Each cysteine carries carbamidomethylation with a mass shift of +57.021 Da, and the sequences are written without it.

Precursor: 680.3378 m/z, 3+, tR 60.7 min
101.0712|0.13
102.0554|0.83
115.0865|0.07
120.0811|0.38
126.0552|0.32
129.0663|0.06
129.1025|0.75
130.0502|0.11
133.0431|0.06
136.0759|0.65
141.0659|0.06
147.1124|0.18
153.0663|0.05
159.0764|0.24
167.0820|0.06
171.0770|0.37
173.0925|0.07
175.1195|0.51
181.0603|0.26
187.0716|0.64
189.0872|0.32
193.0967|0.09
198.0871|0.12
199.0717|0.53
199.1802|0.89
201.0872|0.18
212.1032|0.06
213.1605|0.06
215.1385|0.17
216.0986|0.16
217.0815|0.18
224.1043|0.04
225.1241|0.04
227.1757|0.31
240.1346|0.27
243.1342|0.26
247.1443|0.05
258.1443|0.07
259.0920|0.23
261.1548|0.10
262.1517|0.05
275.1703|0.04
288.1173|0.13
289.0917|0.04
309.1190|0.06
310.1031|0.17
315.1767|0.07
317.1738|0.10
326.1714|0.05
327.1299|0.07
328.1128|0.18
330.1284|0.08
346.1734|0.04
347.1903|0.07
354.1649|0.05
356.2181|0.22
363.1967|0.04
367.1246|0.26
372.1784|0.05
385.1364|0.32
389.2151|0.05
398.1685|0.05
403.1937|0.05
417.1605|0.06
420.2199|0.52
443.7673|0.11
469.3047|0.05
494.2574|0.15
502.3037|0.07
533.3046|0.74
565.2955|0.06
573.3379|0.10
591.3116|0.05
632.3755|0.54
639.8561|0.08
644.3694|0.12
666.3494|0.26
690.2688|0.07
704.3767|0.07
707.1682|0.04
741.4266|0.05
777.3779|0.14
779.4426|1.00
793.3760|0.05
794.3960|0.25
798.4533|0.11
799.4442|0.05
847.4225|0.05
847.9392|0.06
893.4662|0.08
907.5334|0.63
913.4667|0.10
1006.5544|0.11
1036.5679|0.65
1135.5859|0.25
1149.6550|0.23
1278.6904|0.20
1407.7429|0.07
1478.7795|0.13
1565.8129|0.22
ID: ESEGASAEELEKFVIGTSR
Estimated confidence: 0.99
Calculated monoisotopic mass: 2037.9855 Da
Error: +3.0 ppm
Share of listed intensity explained: 60%
Measured neutral mass: 2037.992 Da
Residues whose order the peaks leave open: E1-S2, G4-A5
Peak labels:
779.44 → y_7
102.06 → a_1
533.30 → y_5
1036.57 → y_9
187.07 → internal EG
907.53 → y_8
632.38 → y_6
199.07 → b_2-H2O
420.22 → y_4
175.12 → y_1
120.08 → imm F
189.09 → a_2
385.14 → b_4-H2O
240.13 → internal EK-H2O
243.13 → internal EL
159.08 → internal AS
1149.66 → y_10
259.09 → internal EE
1565.81 → y_14
1278.69 → y_11
328.11 → b_3-H2O
201.09 → internal AE
217.08 → b_2
215.14 → internal EL-CO
216.10 → internal GAS
1478.78 → y_13
288.12 → internal SAE
101.07 → internal GA-CO
198.09 → internal GAS-H2O
639.86 → y_11^2+
330.13 → internal AEE
173.09 → internal AE-CO
704.38 → y_12^2+
1407.74 → y_12
258.14 → internal EK
213.16 → internal VI
141.07 → internal AS-H2O
565.30 → y_16^3+
417.16 → internal SAEE
129.07 → internal GA
354.16 → internal EEL-H2O
372.18 → internal EEL
403.19 → y_4-NH3
262.15 → y_2
247.14 → internal FV
363.20 → y_3
225.12 → internal EL-H2O
346.17 → y_3-NH3

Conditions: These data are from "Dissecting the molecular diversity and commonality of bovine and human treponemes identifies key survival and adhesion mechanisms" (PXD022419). Conditions of this sample: material: cell pellet. The digestion used trypsin. Instrument used: Q Exactive.